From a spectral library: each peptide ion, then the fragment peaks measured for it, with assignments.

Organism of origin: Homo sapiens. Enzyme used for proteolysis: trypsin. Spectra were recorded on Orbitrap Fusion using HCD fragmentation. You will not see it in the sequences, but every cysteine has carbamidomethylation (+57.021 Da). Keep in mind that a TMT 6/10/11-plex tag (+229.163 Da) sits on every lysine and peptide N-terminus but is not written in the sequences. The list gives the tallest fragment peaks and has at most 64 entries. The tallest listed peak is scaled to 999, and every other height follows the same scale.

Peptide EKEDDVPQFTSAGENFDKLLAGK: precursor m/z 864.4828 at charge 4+
136.076 48
173.461 83
226.119 148 internal PQ
230.170 165 intact tag
288.203 51
373.187 50 internal PQF
376.276 45 y1
423.260 41 b3(2+)
433.297 131 y2
472.273 70
480.774 214 b4(2+)
504.335 179 y3
537.787 88
538.288 999 b5(2+)
544.384 291 y6(2+)
573.824 51
585.356 145
587.822 467 b6(2+)
617.419 139 y4
620.318 112
636.348 144 b7(2+)
686.380 82
700.378 376 b8(2+)
730.502 85 y5
732.453 107 y9(2+)
759.914 60
761.093 156 y17(3+)
773.912 158 b9(2+)
796.976 55 y10(2+)
815.431 86 b10-H2O(2+)
824.436 125 b10(2+)
824.928 73
825.490 302 y11(2+)
855.974 94
858.947 51 b11-H2O(2+)
859.974 126 precursor-H2O(4+)
860.225 236 precursor-NH3(4+)
860.474 336 precursor-NH3(4+) isotope
860.998 246 y12(2+)
867.950 58 b11(2+)
894.464 55 b12-H2O(2+)
903.470 52 b12(2+)
904.522 317 y13(2+)
946.829 53 b19(3+)
955.044 397 y14(2+)
996.501 62 b14(2+)
1028.579 364 y15(2+)
1075.568 432 b5
1084.096 75 y16-NH3(2+)
1087.763 47 y6
1092.611 90 y16(2+)
1094.242 45
1099.594 86
1108.660 65
1113.555 52
1132.628 40 y17-NH3(2+)
1141.133 408 y17(2+)
1143.621 193
1174.637 406 b6
1184.571 47 b17(2+)
1190.668 125 y18(2+)
1248.178 41 y19(2+)
1399.743 39 b8
1570.841 54
Chance of being right: 0.99

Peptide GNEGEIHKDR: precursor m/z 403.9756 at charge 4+
102.055 366 imm(E)
110.071 293 imm(H)
112.087 35 imm(R-NH3)
173.458 108
175.119 439 y1
187.072 39 internal EG
220.129 196
230.170 293 intact tag
248.166 36
248.181 137
251.151 38 internal IH
259.196 59 a1
262.159 236 y4(3+)
265.642 50
271.641 39
287.191 270 b1
290.146 71 y2
299.853 54 y5(3+)
304.218 79
324.205 298 y3(2+)
337.199 35
343.255 42
356.213 59
362.719 68
372.732 103
373.239 247 a2
376.276 71
378.714 39
383.729 40 y4-H2O(2+)
384.223 92 y4-NH3(2+)
392.735 918 y4(2+)
401.234 999 b2
418.249 59
449.277 513 y5(2+)
454.269 44
466.252 46
473.292 68 internal KD
491.304 61
502.282 105 a3
504.792 101 y6-H2O(2+)
513.251 61 b3-NH3
513.798 203 y6(2+)
530.277 222 b3
542.311 273 y7(2+)
570.271 96 b4-NH3
587.299 301 b4
610.353 102 internal HKD
619.363 52
627.331 50
629.348 65
671.319 66
681.307 49
688.347 185 a5
698.331 38 b5-H2O
699.315 82 b5-NH3
716.342 319 b5
723.437 61 internal IHKD
740.416 36
741.426 37
742.432 61
854.454 36
909.496 39
927.490 44
929.491 36
Chance of being right: 0.99

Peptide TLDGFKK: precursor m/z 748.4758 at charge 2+
148.757 30
155.126 32
156.123 27
158.136 70
159.133 42
173.150 36
173.455 46
176.160 61
188.160 25
230.170 426 intact tag
247.197 34
248.181 46
303.223 38 a1
331.217 128 b1
376.276 151 y1
401.271 78
444.302 71 b2
468.815 38
469.315 500 y4(2+)
514.356 35
526.829 32 y5(2+)
559.329 486 b3
560.842 37 b6(2+)
569.847 64
583.372 46 y6(2+)
616.351 30 b4
660.904 32
669.414 49
669.915 118
699.922 44
726.441 169
726.952 65
727.400 33
727.723 33
733.536 71 y2
735.424 29 a5
736.426 33
738.981 26
739.418 47
739.485 199
740.406 28
763.418 36 b5
779.497 41
780.499 82
783.507 36
880.598 26 y3
936.627 45
937.625 529 y4
963.545 25
981.526 63
1052.651 124 y5
1094.607 54
1120.681 54 b6
1138.688 54
1165.736 124 y6
1181.694 32
1266.786 148
1294.745 27
1320.814 78
1323.816 40
1336.749 27
1337.824 393
1338.821 999
1341.831 400
Chance of being right: 0.99